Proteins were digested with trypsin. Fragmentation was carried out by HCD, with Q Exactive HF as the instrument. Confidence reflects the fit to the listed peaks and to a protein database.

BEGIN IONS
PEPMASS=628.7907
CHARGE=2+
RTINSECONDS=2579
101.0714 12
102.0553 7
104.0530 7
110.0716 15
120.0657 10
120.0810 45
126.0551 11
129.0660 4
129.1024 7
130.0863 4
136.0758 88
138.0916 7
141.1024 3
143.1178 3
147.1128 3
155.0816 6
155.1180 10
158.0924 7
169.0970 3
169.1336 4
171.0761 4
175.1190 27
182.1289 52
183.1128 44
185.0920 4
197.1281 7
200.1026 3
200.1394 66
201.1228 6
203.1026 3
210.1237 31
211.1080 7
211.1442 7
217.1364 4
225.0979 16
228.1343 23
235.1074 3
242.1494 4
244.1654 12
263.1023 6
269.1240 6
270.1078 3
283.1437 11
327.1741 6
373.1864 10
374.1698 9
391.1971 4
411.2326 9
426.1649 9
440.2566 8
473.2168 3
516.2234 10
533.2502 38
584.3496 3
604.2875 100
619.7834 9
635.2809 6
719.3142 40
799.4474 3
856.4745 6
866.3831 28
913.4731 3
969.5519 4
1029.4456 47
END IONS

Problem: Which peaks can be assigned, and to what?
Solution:
m/z 175.1190: y1 +R
m/z 533.2502: y4 +PTC(+57.02)
m/z 604.2875: y5 +A
m/z 719.3142: y6 +D
m/z 866.3831: y7 +F
m/z 1029.4456: y8 +Y
m/z 228.1343: b2 +QV
m/z 391.1971: b3 +Y
m/z 158.0924: y1-NH3
m/z 516.2234: y4-NH3
m/z 210.1237: b2-H2O
m/z 211.1080: b2-NH3
m/z 373.1864: b3-H2O
m/z 374.1698: b3-NH3
m/z 635.2809: b5-H2O
m/z 101.0714: a1
m/z 200.1394: a2
m/z 619.7834: parent-H2O++
m/z 141.1024: internal-AP-CO
m/z 169.0970: internal-AP
m/z 235.1074: internal-FD-CO
m/z 263.1023: internal-FD
m/z 426.1649: internal-YFD
m/z 120.0810: immonium F
m/z 136.0758: immonium Y

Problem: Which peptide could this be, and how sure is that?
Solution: {"QVYFDAPTC(+57.02)R": "99%"}